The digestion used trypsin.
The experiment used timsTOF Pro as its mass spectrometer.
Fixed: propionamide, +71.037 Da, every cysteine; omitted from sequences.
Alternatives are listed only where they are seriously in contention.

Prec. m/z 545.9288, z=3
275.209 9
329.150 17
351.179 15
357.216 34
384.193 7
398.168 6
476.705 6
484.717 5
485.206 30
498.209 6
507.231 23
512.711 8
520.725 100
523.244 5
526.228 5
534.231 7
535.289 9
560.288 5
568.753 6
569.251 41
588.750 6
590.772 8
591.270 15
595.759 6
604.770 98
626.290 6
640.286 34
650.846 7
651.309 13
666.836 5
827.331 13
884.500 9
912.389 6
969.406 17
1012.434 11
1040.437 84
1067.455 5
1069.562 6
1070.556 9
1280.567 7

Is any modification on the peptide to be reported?
None.

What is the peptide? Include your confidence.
{"NVHYHCSGAPAAPLQ": "99%"}

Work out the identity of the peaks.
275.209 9 ?
329.150 17 ?
351.179 15 b3
357.216 34 y3
384.193 7 ?
398.168 6 ?
476.705 6 ?
484.717 5 ?
485.206 30 b8 2+
498.209 6 ?
507.231 23 ?
512.711 8 ?
520.725 100 b9 2+
523.244 5 ?
526.228 5 ?
534.231 7 ?
535.289 9 ?
560.288 5 ?
568.753 6 ?
569.251 41 b10 2+
588.750 6 ?
590.772 8 ?
591.270 15 ?
595.759 6 b11-H2O 2+
604.770 98 b11 2+
626.290 6 ?
640.286 34 b12 2+
650.846 7 ?
651.309 13 b5
666.836 5 ?
827.331 13 ?
884.500 9 ?
912.389 6 b7
969.406 17 b8
1012.434 11 ?
1040.437 84 b9
1067.455 5 ?
1069.562 6 ?
1070.556 9 ?
1280.567 7 ?

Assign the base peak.
The signal at m/z 520.725 corresponds to b9 2+, namely the first 9 residues (NVHYHCSGA), charge 2+.

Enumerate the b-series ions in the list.
b3, b5, b7, b8, b9, b10, b11 and b12.

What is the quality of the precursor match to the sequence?
The calculated m/z is 545.9281, so the error is +1.3 ppm.